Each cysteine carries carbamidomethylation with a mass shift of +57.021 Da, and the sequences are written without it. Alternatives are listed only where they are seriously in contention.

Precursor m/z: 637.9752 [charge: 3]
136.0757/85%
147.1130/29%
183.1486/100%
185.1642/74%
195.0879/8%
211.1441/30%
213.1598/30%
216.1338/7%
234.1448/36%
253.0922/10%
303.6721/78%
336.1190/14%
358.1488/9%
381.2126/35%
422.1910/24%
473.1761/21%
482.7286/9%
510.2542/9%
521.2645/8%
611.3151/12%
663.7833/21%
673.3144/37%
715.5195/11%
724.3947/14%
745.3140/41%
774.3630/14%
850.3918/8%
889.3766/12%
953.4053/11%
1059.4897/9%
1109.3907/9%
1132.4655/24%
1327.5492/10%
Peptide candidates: {"VLPIYGHDQDTYEFSK": 0.99}
Calculated mass: 1910.9050 Da; Mass error: -0.7 ppm; Bond coverage: 10 of 15; Source protein: MBL fold metallo-hydrolase (IGS65_006335, A0AAX1K0V8); Position in protein: 88-103; Taxon: Streptococcus mutans
Identified fragments: 136.0757 [Imm-Y], 147.1130 [y1+], 183.1486 [int LP-CO], 185.1642 [a2+], 195.0879 [int GH], 211.1441 [int LP], 213.1598 [b2+], 216.1338 [y2-H2O+], 234.1448 [y2+], 253.0922 [int HD], 358.1488 [int YGH], 381.2126 [y3+], 473.1761 [int YGHD], 510.2542 [y4+], 663.7833 [y11++], 673.3144 [y5+], 745.3140 [y12++], 774.3630 [y6+], 850.3918 [y14++], 1132.4655 [y9+]

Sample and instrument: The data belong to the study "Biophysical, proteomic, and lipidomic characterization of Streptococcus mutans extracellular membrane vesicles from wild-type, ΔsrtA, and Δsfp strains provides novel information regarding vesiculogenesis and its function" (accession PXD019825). The analysed material came from Streptococcus mutans serotype C. Experimental condition: material: cytoplasmic membrane; medium: Terleckyj defined medium; genotype: wild type. Cleavage enzyme: trypsin. MS/MS acquired on Q Exactive HF.